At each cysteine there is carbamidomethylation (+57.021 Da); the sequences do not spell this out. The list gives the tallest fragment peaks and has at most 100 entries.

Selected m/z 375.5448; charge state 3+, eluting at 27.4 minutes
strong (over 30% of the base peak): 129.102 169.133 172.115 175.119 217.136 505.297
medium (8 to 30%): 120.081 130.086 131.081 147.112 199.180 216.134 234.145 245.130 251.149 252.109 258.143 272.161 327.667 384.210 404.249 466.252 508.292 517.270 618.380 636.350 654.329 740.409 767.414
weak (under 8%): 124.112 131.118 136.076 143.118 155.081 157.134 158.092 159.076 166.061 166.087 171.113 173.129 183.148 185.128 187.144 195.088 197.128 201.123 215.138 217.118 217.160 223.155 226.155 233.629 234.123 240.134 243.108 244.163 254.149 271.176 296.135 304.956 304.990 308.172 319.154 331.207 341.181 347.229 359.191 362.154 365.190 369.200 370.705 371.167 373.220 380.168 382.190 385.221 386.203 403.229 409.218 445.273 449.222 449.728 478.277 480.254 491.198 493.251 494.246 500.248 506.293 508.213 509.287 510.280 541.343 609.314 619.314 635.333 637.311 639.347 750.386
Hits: {"LLMLHNQQK": "99%"}
Mods: none; Chemical formula: C49H85N15O13S; Calculated mass: 1123.6172 Da; Precursor mass error: -4.1 ppm; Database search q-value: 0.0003; Stretches of unproven order: none
Assigned peaks: 129.102 y1-18; 130.086 y1-17; 147.112 y1; 199.180 a2; 258.143 y2-17; 319.154 y5-17(2+); 327.667 y5(2+); 365.190 int. LHN; 371.167 int. NQQ; 380.168 int. HNQ; 382.190 int. MLH; 384.210 y6(2+); 386.203 y3-17; 403.229 y3; 449.728 y7(2+); 493.251 int. LHNQ; 500.248 y4-17; 517.270 y4; 637.311 y5-17; 654.329 y5; 750.386 y6-17; 767.414 y6

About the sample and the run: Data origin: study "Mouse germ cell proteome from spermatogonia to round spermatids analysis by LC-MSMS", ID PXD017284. The sample was sourced from Mus musculus. Digestion protease: trypsin. Acquisition details: instrument Q Exactive HF, fragmentation HCD.